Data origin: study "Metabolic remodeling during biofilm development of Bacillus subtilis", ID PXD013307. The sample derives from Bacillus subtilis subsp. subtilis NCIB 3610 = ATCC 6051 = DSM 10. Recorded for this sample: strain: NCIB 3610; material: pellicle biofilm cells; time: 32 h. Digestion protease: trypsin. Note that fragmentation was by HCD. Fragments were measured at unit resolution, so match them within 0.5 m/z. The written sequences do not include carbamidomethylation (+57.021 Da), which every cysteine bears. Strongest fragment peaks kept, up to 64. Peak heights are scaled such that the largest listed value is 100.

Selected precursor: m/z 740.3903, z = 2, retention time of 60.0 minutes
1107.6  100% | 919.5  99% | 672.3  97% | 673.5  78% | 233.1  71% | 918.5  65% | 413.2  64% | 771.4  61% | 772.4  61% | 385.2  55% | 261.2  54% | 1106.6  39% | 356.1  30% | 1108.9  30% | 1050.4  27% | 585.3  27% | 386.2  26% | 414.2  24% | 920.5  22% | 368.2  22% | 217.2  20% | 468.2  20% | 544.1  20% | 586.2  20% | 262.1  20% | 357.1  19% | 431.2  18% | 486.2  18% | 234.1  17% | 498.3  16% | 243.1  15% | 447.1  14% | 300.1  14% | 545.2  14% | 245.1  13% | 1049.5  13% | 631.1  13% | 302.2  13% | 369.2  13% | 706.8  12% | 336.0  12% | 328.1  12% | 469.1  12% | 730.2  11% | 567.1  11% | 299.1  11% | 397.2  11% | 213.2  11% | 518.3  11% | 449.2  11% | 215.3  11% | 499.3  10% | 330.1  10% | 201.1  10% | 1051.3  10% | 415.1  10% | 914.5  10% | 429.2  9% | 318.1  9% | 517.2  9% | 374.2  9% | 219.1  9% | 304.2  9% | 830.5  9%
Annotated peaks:
mz,ion
385.2,y3
498.3,y4
585.3,y5
672.3,y6
771.4,y7
918.5,y8
1049.5,y9
1106.6,y10
261.2,b2
374.2,b3
431.2,b4
243.1,b2-H2O
356.1,b3-H2O
413.2,b4-H2O
544.1,b5-H2O
233.1,a2
414.2,b4-H2O 13C
Candidates, best first:
1) EMLGMFVSSLPIR (99%)
Monoisotopic mass: 1478.7625 Da
Error: +2.4 ppm
Matched intensity: 42%
Bonds covered: 9 of 12
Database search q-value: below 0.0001
Protein: Plipastatin synthase subunit A (ppsA, P39845)
Protein's organism: Bacillus subtilis
Neutral mass: 1478.766 Da
Order not shown by the fragments: E1-M2, P11-R13